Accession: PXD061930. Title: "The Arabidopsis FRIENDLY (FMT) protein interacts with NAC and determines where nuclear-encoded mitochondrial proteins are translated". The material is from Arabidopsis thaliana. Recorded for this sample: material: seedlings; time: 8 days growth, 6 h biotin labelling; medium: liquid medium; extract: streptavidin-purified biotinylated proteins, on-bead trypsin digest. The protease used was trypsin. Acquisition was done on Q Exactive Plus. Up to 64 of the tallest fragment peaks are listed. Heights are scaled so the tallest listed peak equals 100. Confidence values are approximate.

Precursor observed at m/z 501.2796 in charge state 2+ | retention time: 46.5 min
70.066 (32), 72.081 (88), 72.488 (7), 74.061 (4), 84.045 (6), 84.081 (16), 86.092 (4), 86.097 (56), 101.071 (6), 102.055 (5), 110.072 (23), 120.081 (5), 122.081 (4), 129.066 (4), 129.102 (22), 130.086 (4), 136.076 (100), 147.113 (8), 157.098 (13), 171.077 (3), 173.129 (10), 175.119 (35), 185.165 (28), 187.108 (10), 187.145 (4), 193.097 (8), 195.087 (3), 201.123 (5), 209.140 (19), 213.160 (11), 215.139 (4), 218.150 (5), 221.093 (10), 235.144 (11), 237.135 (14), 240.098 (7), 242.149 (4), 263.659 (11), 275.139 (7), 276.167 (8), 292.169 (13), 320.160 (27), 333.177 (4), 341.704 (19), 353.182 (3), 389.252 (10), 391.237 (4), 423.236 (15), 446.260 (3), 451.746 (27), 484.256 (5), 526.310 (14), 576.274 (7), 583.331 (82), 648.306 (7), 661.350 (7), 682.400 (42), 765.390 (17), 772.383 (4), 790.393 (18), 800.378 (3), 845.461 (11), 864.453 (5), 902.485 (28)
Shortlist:
1. VGYVGHITR (very strong, 99%)
PTMs: none | Formula: C45H72N14O12 | Error: -0.8 ppm | Cleavages seen: 8 of 8 | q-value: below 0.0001 | Precursor neutral mass: 1000.545 Da
Ions assigned:
immonium V: 72.08
immonium T: 74.06
immonium L/I: 86.10
immonium H: 110.07
a(2): 129.10
immonium Y: 136.08
b(2): 157.10
y(1): 175.12
internal IT-CO: 187.15
internal GY-CO: 193.10
internal GH: 195.09
internal IT: 215.14
internal GY: 221.09
y(4)^2: 263.66
y(2): 276.17
y(5)^2: 292.17
b(3): 320.16
y(6)^2: 341.70
y(3): 389.25
y(7)^2: 423.24
y(8)^2: 451.75
y(4): 526.31
y(5): 583.33
y(6): 682.40
y(7): 845.46
y(8): 902.49